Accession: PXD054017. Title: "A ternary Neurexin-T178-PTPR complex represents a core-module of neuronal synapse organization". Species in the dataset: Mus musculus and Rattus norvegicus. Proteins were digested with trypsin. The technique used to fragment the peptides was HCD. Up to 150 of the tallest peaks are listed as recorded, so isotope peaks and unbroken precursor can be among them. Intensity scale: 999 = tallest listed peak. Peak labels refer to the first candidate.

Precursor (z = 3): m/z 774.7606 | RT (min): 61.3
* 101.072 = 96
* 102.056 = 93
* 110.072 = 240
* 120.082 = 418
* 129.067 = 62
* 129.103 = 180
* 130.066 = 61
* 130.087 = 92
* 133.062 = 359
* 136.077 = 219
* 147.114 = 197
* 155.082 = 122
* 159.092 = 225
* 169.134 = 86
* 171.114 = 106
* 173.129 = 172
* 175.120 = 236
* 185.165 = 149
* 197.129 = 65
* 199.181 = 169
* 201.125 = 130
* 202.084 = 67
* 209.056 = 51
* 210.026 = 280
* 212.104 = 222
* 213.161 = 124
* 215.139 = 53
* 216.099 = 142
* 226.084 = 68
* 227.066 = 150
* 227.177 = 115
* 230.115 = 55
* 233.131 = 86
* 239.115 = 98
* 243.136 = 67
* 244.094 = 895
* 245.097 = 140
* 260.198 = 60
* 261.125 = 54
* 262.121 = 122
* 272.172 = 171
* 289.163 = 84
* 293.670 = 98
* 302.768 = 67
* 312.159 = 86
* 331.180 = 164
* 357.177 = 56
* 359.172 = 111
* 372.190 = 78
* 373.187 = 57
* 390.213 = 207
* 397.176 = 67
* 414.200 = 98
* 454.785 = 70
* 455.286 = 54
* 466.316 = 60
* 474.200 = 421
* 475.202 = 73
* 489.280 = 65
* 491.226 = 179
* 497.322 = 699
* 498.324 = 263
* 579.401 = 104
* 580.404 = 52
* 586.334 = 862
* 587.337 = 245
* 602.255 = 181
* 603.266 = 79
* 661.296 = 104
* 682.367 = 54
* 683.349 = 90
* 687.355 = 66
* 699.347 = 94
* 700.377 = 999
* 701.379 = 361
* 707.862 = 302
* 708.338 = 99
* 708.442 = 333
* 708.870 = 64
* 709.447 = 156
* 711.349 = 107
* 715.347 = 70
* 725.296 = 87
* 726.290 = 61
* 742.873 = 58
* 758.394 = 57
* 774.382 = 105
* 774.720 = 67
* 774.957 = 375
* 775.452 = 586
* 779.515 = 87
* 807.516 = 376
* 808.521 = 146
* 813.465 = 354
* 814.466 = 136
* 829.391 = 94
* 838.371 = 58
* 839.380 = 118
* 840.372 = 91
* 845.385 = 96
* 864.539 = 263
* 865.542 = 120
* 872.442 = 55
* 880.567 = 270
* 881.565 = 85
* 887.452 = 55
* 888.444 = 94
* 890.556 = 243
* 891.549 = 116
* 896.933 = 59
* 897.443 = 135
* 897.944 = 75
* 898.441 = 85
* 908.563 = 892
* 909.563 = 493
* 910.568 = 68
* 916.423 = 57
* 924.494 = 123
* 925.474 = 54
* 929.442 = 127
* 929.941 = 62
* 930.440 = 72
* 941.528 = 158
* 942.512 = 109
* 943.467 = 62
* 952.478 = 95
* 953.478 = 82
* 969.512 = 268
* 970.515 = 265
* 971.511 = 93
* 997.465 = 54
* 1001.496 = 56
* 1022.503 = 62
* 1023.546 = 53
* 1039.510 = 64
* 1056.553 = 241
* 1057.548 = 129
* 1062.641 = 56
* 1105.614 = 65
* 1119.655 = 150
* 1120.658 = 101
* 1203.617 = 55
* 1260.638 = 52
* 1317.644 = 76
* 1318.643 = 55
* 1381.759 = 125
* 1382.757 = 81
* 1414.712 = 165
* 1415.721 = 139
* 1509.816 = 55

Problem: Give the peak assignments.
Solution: y1 +R = 175.12 | y2 +N = 289.16 | y3 +T = 390.21 | y4 +V = 489.28 | y5 +P = 586.33 | y5²⁺ = 293.67 | y6 +N = 700.38 | y7 +I = 813.47 | y8 +Q = 941.53 | y9 +D = 1056.55 | y10 +F = 1203.62 | y11 +G = 1260.64 | y12 +G = 1317.64 | y13 +P = 1414.71 | y13²⁺ = 707.86 | y14²⁺ +T = 758.39 | y16²⁺ +EV = 872.44 | b4 = 466.32 | b5 +L = 579.40 | b6 +E = 708.44 | b7 +V = 807.52 | b8 +T = 908.56 | b8²⁺ = 454.79 | b10 +PG = 1062.64 | b11 +G = 1119.66 | b13 +FD = 1381.76 | b14 +Q = 1509.82 | y3-NH3 = 373.19 | y6-H2O = 682.37 | y6-NH3 = 683.35 | y8-NH3 = 924.49 | y9-NH3 = 1039.51 | y13-NH3²⁺ = 699.35 | b8-H2O = 890.56 | a7 = 779.52 | a8 = 880.57 | int PG = 155.08 | int PV-CO = 169.13 | int VT-CO = 173.13 | int VI-CO = 185.17 | int PV = 197.13 | int IL-CO = 199.18 | int VT = 201.13 | int NP = 212.10 | int VI = 213.16 | int LE-CO = 215.14 | int TN = 216.10 | int IL = 227.18 | int LE = 243.14 | int DQ = 244.09 | int GGF = 262.12 | int DQI = 357.18 | int PGGF = 359.17 | int VILE = 455.29 | int PGGFD = 474.20 | immonium Q = 101.07 | immonium E = 102.06 | immonium F = 120.08 | int DQ+i = 245.10 | int PGGFD+i = 475.20 | b5+i = 580.40 | y5+i = 587.34 | y6+i = 701.38 | b6+i = 709.45 | b7+i = 808.52 | y7+i = 814.47 | a8+i = 881.57 | b8+i = 909.56 | b8+2i = 910.57 | y9+i = 1057.55 | b11+i = 1120.66 | y12+i = 1318.64 | b13+i = 1382.76 | y13+i = 1415.72

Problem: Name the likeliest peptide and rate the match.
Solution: RPVILEVTPGGFDQINPVTNR [99%]

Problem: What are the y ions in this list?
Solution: y1, y2, y3, y4, y5, y6, y7, y8, y9, y10, y11, y12, y13, y14 and y16.

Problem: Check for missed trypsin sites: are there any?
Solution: The peptide contains none.

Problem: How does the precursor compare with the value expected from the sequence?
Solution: From the calculated m/z, 774.7570, an error of +4.6 ppm follows.